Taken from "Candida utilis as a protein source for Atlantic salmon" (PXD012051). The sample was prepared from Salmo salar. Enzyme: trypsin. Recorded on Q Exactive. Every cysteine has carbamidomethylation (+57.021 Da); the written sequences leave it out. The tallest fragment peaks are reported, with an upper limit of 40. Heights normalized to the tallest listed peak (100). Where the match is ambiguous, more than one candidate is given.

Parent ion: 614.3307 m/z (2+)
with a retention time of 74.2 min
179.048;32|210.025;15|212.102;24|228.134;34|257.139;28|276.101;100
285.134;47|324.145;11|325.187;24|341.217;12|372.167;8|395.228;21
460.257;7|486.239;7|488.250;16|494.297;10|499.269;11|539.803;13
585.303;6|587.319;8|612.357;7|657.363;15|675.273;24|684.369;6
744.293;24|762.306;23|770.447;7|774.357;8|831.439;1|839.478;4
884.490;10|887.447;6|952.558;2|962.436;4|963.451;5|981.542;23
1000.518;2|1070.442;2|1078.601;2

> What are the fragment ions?
276.101 is y2, 228.134 is b3, 179.048 is y1, 341.217 is b4, 499.269 is int(LCKP), 774.357 is y6, 486.239 is y4, 887.447 is y7, 839.478 is b8, 952.558 is b9

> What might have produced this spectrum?
GGILLCKPIPC (0.99)

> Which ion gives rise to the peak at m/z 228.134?
m/z 228.134 is due to b3, that is, the first 3 residues (GGI), charge 1+.

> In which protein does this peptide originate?
Uncharacterized protein (LOC106570873, A0ABM3CXL7), residues 2043 to 2053.

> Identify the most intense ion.
m/z 276.101 corresponds to y2, i.e. the last 2 residues (PC), charge 1+.